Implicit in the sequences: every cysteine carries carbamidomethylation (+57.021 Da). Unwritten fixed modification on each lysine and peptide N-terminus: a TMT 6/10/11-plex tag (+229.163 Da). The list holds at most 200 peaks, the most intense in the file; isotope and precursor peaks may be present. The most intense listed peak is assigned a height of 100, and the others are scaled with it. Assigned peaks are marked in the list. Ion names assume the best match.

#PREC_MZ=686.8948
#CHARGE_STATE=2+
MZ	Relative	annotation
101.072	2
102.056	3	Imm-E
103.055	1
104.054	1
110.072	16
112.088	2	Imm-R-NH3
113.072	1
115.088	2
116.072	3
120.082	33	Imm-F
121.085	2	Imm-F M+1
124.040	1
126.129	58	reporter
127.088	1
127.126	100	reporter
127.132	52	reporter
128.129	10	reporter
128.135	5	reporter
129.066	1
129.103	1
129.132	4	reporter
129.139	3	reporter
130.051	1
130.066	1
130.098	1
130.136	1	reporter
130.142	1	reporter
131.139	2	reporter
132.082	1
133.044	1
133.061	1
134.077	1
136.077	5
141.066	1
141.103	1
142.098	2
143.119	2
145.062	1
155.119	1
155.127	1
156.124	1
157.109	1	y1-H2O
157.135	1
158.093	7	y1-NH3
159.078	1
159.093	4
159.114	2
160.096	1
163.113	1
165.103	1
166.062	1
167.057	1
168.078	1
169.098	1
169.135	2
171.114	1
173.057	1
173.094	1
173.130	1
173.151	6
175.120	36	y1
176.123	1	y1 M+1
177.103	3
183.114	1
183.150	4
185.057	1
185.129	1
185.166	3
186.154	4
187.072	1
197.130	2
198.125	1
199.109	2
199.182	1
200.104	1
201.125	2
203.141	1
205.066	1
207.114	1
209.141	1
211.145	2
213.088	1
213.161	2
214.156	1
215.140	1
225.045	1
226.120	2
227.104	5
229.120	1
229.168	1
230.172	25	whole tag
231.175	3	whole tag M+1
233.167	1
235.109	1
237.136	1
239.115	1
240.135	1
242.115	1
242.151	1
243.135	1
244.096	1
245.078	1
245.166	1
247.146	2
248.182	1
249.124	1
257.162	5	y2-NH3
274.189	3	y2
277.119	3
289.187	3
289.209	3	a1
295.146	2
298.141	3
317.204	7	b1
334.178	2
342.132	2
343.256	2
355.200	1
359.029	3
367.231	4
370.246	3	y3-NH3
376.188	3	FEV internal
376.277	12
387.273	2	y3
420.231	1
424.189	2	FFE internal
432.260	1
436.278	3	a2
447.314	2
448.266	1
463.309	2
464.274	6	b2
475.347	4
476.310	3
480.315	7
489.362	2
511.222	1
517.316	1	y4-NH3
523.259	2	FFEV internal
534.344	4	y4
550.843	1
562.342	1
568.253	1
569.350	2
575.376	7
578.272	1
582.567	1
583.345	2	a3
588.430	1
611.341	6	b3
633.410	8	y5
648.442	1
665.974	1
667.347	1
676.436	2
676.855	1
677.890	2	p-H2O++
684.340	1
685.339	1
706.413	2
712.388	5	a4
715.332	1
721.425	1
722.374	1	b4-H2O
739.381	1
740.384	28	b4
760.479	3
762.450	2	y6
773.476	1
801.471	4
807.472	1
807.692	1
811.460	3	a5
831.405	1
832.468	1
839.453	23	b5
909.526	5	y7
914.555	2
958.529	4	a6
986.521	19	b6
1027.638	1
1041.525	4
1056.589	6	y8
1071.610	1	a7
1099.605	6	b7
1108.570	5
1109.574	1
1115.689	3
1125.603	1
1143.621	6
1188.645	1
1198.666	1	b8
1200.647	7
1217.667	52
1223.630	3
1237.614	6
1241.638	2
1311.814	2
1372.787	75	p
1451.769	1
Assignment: SFFEVFLVR
Est. probability: 99%
Formula: C65[13C]4H102N13[15N]O15
Monoisotopic mass: 1371.7754 Da
Bonds covered: 8 of 8
Protein: peptidylprolyl isomerase (H16_A2685, Q0K8A7)
Location: 206-214
Taxon: Cupriavidus necator
Order not shown by the fragments: none

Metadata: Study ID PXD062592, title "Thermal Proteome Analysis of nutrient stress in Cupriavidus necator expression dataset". The origin of the sample is Cupriavidus necator H16. Sample conditions: strain: H16; material: cells. Peptides were produced with trypsin as the protease. Acquisition instrument: Q Exactive. Where isotope peaks gave a fragment's charge, it was converted to its singly charged m/z.